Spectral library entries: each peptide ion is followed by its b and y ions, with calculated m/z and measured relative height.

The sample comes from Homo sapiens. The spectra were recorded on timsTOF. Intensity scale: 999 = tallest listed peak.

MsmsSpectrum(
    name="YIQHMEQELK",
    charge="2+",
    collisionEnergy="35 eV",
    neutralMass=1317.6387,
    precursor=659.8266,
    mass=[277.155,517.298,542.272,646.341,673.313,777.381,802.355,914.440,930.414,1042.499,1172.541],
    h=[862,717,504,999,171,393,598,512,478,461,367],
    annotation=["b2","y4","b4","y5","b5","y6","b6","y7","b7","y8","b9"]
)

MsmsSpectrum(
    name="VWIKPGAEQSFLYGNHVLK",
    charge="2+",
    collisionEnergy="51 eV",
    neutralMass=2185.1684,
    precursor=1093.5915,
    mass=[399.239,496.324,527.334,681.408,881.488,1009.547,1096.579],
    h=[999,987,728,259,542,728,826],
    annotation=["b3","y4","b4","b6","b8","b9","b10"]
)

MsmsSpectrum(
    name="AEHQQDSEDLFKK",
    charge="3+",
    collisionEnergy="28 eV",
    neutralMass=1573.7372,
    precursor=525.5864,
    mass=[275.208,422.276,433.735,535.360,650.387,687.836,779.430,796.322],
    h=[999,637,901,500,578,509,294,411],
    annotation=["y2","y3","y7^2","y4","y5","y11^2","y6","b7"]
)

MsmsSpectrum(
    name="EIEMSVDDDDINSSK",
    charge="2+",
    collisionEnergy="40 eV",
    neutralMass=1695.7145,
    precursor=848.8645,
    mass=[372.177,435.220,503.217,548.304,590.249,663.331,778.358,893.385,1008.412,1107.480,1194.512,1325.552,1376.552],
    h=[639,999,864,963,333,81,513,954,531,603,846,720,450],
    annotation=["b3","y4","b4","y5","b5","y6","y7","y8","y9","y10","y11","y12","b12"]
)

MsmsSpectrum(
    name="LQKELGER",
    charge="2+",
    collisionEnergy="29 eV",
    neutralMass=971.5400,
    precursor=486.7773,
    mass=[304.162,361.183,474.267,499.287,603.310,731.405,859.463],
    h=[764,613,340,500,999,220,764],
    annotation=["y2","y3","y4","b4","y5","y6","y7"]
)

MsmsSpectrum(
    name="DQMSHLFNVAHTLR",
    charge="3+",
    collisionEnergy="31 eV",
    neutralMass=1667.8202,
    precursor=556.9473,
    mass=[244.093,263.658,288.203,299.177,348.711,375.133,389.251,430.192,462.165,479.267,487.213,526.310,535.809,597.347,599.224,604.338,647.854,696.415,712.308,713.375,810.458,859.377,957.526,973.420,1070.611,1072.488,1143.525],
    h=[206,204,126,133,223,173,355,105,100,119,197,866,114,999,151,290,406,309,217,253,223,134,221,185,59,110,124],
    annotation=["b2","y4^2","y2","y5^2","y6^2","b3","y3","b7^2","b4","y8^2","b8^2","y4","y9^2","y5","b5","y10^2","y11^2","y6","b6","y12^2","y7","b7","y8","b8","y9","b9","b10"]
)

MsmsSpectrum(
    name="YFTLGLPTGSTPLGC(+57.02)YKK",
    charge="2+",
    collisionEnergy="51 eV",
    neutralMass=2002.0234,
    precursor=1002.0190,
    mass=[311.139,412.187,582.292,655.323,695.376,865.460,1308.662],
    h=[999,483,508,372,737,390,694],
    annotation=["b2","b3","b5","y5","b6","y7","y12"]
)

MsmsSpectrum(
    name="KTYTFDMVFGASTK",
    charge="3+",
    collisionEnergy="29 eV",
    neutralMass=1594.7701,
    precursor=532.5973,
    mass=[406.230,420.718,444.202,463.251,610.320,641.329,709.388,756.356,840.428,887.397],
    h=[548,735,999,833,950,284,88,901,637,725],
    annotation=["y4","y8^2","b7^2","y5","y6","b5","y7","b6","y8","b7"]
)

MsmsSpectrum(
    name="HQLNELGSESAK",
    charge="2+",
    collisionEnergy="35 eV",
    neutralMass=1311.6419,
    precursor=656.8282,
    mass=[266.125,305.182,379.209,493.252,521.257,578.278,622.294,691.362,735.378,792.400,820.405,934.448,1047.532,1095.506,1166.544,1175.590],
    h=[948,228,607,607,455,759,645,734,544,974,152,999,734,721,392,443],
    annotation=["b2","y3","b3","b4","y5","y6","b5","y7","b6","b7","y8","y9","y10","b10","b11","y11"]
)

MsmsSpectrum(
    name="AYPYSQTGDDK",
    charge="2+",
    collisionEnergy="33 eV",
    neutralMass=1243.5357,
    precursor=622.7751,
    mass=[434.188,535.236,750.326,913.390,1010.443],
    h=[166,365,403,999,525],
    annotation=["y4","y5","y7","y8","y9"]
)

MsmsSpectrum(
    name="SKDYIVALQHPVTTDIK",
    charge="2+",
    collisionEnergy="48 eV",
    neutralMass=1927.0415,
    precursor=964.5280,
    mass=[494.225,577.319,607.309,773.440,777.414,890.498,910.499,1222.679,1321.747],
    h=[656,879,924,745,999,775,537,924,701],
    annotation=["b4","y5","b5","y7","b7","b8","y8","y11","y12"]
)

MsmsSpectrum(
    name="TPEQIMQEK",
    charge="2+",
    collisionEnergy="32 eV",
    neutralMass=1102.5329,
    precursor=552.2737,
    mass=[276.155,456.209,535.254,569.293,648.339,700.333,776.397,828.392,905.440,957.435,1002.492],
    h=[353,610,272,507,176,389,426,999,345,140,360],
    annotation=["y2","b4","y4","b5","y5","b6","y6","b7","y7","b8","y8"]
)

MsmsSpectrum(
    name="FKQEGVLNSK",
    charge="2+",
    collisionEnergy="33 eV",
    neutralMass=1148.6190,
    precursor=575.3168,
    mass=[276.171,348.188,404.229,461.272,533.272,560.340,617.362,689.362,746.404,802.446,874.463,916.489,1002.558,1003.521],
    h=[212,459,221,424,216,190,999,108,675,190,670,195,246,156],
    annotation=["b2","y3","b3","y4","b4","y5","y6","b6","y7","b7","y8","b8","y9","b9"]
)

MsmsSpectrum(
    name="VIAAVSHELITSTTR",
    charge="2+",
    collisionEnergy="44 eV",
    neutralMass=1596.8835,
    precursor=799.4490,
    mass=[213.160,284.197,355.234,454.302,541.334,565.294,678.378,678.393,791.462,807.436,920.505,920.520,1057.564,1134.652,1144.596,1243.664,1314.701,1385.738],
    h=[476,476,666,484,745,721,476,79,967,555,420,999,174,491,190,436,159,404],
    annotation=["b2","b3","b4","b5","b6","y5","y6","b7","y7","b8","y8","b9","y9","b11","y10","y11","y12","y13"]
)